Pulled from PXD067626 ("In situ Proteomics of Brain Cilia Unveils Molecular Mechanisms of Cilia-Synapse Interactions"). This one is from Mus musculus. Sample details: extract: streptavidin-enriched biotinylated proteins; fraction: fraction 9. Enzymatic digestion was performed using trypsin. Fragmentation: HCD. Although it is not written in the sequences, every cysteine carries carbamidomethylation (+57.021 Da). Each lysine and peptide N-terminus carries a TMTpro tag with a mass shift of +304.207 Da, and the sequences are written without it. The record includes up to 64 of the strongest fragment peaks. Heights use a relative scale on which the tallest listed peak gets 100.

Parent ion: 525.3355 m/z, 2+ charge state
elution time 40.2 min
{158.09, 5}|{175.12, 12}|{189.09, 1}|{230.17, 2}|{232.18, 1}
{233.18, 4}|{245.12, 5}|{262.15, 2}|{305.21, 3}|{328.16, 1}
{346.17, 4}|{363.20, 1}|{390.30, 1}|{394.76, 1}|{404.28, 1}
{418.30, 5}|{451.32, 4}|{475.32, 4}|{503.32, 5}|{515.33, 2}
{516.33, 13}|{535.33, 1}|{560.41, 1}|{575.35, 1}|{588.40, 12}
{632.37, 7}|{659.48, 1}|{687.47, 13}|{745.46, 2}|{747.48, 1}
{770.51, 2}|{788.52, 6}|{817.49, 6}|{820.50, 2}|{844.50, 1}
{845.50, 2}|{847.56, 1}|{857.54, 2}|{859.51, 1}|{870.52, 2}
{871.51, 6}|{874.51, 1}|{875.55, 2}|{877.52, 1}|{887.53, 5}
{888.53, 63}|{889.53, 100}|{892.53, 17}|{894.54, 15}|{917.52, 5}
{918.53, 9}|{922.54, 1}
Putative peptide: LGLVTSR (0.99)
Calculated mass: 1048.6565 Da
Error: -0.1 ppm
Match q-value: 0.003
Observed mass: 1048.656 Da
Residues whose order the peaks leave open: none
Assignments: y1-17 = 158.09; y1 = 175.12; y2-17 = 245.12; y2 = 262.15; whole tag = 305.21; y3-17 = 346.17; y3 = 363.20; a1 = 390.30; b1 = 418.30; b2 = 475.32; precursor-18^2 = 516.33; a3 = 560.41; y5 = 575.35; b3 = 588.40; y6 = 632.37; a4 = 659.48; b4 = 687.47; b5-18 = 770.51; b5 = 788.52; a6 = 847.56; b6-18 = 857.54; b6 = 875.55